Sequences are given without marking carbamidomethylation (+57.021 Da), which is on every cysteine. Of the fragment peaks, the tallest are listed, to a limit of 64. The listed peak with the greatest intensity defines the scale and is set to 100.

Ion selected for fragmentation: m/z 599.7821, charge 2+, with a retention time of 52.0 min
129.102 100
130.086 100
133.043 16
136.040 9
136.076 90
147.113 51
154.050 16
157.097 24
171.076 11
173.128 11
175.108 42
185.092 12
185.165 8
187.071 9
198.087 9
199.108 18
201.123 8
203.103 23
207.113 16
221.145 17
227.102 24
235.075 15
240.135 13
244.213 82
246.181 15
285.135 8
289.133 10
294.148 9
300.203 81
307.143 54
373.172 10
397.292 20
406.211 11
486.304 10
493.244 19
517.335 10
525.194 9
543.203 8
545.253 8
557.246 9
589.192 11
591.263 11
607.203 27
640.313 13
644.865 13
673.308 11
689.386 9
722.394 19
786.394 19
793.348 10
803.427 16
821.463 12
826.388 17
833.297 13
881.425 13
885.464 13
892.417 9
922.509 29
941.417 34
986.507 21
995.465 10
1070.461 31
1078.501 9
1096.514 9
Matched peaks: y1 at 147.11, y2 at 307.14, y3 at 406.21, y4 at 493.24, y5 at 640.31, y6 at 826.39, y7 at 941.42, y8 at 1070.46, b3 at 373.17, b6 at 793.35, b7 at 892.42, y1-H2O at 129.10, y1-NH3 at 130.09, y2-H2O at 289.13, b2-H2O at 240.14, p-NH3++ at 591.26, C(cam) immonium at 133.04
Plausible peptides: {"KEDWFSVCK": "99%"}
Mods: only the fixed ones
Precursor mass error: +0.7 ppm
Backbone bonds with an ion: 8 of 8
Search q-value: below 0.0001
Protein: Sulfate adenylyltransferase (AS, O76156)
Position in protein: 68-76
Organism: Entamoeba histolytica
Observed mass: 1197.550 Da
Further peaks fit a co-eluting peptide: TTSFNAHPAGVNTLTVIQNHM[Oxidation]K (4+), giving b2 at 203.10, y2 at 294.15, y4 at 545.25, y5 at 673.31, y6 at 786.39, y7 at 885.46, y8 at 986.51

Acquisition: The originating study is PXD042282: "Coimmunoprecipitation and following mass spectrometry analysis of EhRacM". The sample derives from Entamoeba histolytica HM-1:IMSS. Experimental condition: strain: HM-1:IMSS; material: trophozoites; genotype: empty vector (pEhEx-HA mock); treatment: DSP crosslinking; medium: BIS medium; extract: anti-HA co-immunoprecipitation eluate. Digestion of the proteins employed trypsin. MS/MS acquired on Orbitrap Fusion Lumos.